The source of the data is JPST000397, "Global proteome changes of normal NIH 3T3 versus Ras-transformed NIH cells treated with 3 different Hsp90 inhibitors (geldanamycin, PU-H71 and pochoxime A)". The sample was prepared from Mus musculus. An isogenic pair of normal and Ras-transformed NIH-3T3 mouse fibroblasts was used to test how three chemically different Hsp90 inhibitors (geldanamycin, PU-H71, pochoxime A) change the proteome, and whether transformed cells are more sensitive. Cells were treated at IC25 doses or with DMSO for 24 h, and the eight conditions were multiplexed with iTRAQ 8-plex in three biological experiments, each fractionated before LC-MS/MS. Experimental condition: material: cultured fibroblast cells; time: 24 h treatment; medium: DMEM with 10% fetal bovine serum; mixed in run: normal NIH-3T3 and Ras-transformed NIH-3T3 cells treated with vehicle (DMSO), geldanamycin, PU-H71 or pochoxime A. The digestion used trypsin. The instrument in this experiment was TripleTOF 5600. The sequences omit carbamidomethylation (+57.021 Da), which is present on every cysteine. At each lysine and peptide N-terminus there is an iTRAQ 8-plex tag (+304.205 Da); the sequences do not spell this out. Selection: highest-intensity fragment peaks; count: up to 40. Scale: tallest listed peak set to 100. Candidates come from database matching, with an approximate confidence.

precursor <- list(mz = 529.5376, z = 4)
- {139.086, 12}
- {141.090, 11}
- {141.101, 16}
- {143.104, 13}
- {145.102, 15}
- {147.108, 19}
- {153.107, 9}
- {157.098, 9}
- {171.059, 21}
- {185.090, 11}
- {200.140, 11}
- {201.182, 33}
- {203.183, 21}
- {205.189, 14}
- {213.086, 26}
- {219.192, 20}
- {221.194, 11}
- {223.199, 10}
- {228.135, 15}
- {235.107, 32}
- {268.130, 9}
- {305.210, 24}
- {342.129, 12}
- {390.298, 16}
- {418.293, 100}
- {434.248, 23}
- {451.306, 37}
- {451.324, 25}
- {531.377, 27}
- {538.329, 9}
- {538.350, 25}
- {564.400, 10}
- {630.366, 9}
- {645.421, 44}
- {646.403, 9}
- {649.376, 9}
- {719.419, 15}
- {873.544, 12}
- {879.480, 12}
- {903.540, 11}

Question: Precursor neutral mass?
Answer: A neutral mass of 2114.121 Da follows from (m/z − 1.00728) × 4.

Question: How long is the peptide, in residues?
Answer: It has 13 residues.

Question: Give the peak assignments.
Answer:
  451.32 y1 +K
  538.35 y2 +S
  879.48 y5 +PDE
  418.29 b1 +L
  531.38 b2 +I
  645.42 b3 +N
  873.54 b5 +ID
  649.38 y3-H2O
  390.30 a1
  342.13 internal PDE
  305.21 whole tag

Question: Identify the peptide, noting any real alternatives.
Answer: LINIDFTDPDESK
Conf.: almost certain, 99%
Lower-ranked matches: n/a

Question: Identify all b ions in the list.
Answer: b1, b2, b3 and b5.

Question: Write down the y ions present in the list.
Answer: y1, y2 and y5.

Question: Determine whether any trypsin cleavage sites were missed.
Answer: No missed sites.